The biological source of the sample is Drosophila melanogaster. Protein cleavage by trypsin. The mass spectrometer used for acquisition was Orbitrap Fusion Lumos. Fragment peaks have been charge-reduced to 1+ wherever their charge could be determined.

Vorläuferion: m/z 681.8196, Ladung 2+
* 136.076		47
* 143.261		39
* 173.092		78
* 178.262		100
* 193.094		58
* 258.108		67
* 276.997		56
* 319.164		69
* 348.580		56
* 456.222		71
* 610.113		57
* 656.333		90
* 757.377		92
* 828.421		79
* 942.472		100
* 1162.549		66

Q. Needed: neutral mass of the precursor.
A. 1361.625 Da, from (m/z − 1.00728) × 2.

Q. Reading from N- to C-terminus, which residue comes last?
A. Lysine, i.e. K.

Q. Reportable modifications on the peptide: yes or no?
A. No, none to report.

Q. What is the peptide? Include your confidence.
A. AEGYNATSIHGDK (secure, 99%)

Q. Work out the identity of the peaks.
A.
- 942.472: y9
- 757.377: y7
- 656.333: y6
- 828.421: y8
- 173.092: a2
- 456.222: y4
- 319.164: y3
- 258.108: b3
- 1162.549: y11
- 136.076: imm Y

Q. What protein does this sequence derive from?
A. RNA helicase (mahe, Q9W3M7), residues 513 to 525.

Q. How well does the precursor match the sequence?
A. The m/z calculates to 681.8179, so the error is +2.6 ppm.

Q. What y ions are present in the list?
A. y3, y4, y6, y7, y8, y9 and y11.